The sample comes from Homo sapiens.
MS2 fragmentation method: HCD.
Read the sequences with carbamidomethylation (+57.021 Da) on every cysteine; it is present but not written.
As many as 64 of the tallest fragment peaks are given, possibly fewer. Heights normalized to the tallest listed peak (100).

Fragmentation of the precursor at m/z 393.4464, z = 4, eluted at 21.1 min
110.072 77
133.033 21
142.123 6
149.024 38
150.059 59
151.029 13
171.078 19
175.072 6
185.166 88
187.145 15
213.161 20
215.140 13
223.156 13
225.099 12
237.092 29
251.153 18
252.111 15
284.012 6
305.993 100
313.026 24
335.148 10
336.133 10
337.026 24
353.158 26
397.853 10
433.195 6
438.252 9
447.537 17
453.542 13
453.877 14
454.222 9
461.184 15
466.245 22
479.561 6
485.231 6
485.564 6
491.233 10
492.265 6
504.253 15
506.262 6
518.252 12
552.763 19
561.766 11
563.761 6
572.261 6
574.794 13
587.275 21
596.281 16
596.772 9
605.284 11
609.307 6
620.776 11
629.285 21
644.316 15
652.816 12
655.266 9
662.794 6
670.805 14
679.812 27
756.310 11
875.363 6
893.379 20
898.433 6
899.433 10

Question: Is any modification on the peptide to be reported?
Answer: No.

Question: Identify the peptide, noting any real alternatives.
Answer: VLTNHIHTGHHSSM
Conf.: very high, 99%
Not ruled out: none close

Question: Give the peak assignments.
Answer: 150.059: y1 +M, 237.092: y2 +S, 461.184: y4 +HS, 655.266: y6 +GH, 756.310: y7 +T, 893.379: y8 +H, 572.261: y10(2+) +HI, 629.285: y11(2+) +N, 679.812: y12(2+) +T, 453.542: y12(3+), 491.233: y13(3+) +L, 213.161: b2 +VL, 875.363: y8-H2O, 620.776: y11-NH3(2+), 670.805: y12-H2O(2+), 185.166: a2, 335.148: int(TNH-H2O), 353.158: int(TNH), 433.195: int(HTGH), 466.245: int(LTNH), 110.072: Imm-H, 453.877: y12(3+) iso1

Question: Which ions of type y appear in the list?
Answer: y1, y2, y4, y6, y7, y8, y10, y11, y12 and y13.

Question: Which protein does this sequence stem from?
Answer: Protein arginine N-methyltransferase 5 (PRMT5, O14744), residues 137 to 150.

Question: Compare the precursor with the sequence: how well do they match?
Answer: From the calculated m/z, 393.4440, an error of +6.0 ppm follows.